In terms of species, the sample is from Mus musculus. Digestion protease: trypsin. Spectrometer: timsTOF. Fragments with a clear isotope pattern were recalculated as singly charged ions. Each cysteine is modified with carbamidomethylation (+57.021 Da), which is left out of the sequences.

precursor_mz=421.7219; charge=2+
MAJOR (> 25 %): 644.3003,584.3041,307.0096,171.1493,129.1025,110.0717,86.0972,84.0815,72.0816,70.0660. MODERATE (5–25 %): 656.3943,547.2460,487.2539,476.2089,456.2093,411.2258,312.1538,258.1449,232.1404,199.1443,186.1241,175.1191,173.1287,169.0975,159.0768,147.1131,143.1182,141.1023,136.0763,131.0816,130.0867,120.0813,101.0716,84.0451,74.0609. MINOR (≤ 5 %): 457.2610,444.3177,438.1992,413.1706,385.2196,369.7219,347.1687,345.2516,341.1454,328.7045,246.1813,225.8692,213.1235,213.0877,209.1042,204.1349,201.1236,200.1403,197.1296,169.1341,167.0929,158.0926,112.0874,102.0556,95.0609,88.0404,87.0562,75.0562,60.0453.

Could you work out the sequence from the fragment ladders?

Precursor at m/z 421.7219 and 2+, hence neutral mass 841.429 Da.

Take water plus a proton (19.018) as the start and read the y series from the C-terminus:
y1 175.1191: +156.1013 = R
y2 232.1404: +57.0213 = G
y3 347.1687: +115.0283 = D
y4 476.2089: +129.0402 = E
y5 547.2460: +71.0371 = A
y6 644.3003: +97.0543 = P
From the last y ion up to MH+: 198.14 = a gap consistent with V + V

From these steps alone: (198.14 Da)PAEDGR.

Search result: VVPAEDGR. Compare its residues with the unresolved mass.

The gap of 198.14 is VV, calculated 198.137.
Its calculated mass is 841.429 Da, and the precursor gives 841.429.

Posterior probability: 0.99
Annotation:
- 72.0816: Imm-V
- 644.3003: y6
- 70.0660: Imm-P
- 171.1493: a2
- 232.1404: y2
- 547.2460: y5
- 175.1191: y1
- 476.2089: y4
- 84.0451: Imm-E-H2O
- 199.1443: b2
- 102.0556: Imm-E
- 112.0874: Imm-R-NH3
- 347.1687: y3
- 88.0404: Imm-D
- 158.0926: y1-NH3